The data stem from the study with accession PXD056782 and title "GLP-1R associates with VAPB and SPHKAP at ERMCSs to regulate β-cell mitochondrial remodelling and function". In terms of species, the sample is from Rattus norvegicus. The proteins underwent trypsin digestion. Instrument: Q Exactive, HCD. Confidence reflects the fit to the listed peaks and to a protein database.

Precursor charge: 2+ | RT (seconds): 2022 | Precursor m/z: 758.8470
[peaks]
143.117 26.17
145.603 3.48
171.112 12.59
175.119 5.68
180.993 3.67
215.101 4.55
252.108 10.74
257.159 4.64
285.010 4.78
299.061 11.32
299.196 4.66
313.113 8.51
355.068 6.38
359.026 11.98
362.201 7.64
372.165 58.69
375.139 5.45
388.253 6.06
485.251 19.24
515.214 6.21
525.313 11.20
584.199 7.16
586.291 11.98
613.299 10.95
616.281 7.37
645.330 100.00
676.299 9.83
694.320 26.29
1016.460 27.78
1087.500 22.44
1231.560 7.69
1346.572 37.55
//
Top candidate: AVDGSASDVESHSQK [very likely]
Formula: C60H97N19O27 | Precursor mass error: -0.4 ppm | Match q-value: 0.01 | Measured neutral mass: 1515.679 Da | Order not fixed by the main ion series: A1-V2, G4-S5, S7-E10, S11-H12, S13-K15
Peak identities:
m/z 362.20: y3
m/z 586.29: y5
m/z 1016.46: y9
m/z 1087.50: y10
m/z 1231.56: y12
m/z 616.28: y12++
m/z 1346.57: y13
m/z 171.11: b2
m/z 257.16: y2-H2O
m/z 143.12: a2